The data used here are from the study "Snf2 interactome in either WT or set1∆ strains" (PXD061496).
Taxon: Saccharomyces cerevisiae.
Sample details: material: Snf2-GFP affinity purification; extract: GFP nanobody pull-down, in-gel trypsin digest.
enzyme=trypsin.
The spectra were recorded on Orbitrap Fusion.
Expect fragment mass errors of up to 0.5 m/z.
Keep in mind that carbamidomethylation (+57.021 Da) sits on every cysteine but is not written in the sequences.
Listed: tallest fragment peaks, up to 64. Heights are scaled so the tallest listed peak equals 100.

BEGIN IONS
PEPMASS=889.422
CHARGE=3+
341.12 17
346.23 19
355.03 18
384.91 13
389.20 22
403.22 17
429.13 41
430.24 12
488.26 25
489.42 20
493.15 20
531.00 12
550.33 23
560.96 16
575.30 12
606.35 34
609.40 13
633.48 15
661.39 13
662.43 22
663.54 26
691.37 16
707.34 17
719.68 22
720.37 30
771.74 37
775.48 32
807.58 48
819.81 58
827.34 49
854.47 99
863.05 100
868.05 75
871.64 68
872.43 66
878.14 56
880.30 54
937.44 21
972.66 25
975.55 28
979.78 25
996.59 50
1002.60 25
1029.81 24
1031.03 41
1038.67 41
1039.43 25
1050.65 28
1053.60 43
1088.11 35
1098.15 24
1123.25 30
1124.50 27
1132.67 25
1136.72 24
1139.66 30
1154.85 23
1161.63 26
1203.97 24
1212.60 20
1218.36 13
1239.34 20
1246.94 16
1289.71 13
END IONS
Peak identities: -
Call: unassigned
Precursor neutral mass: 2665.244 Da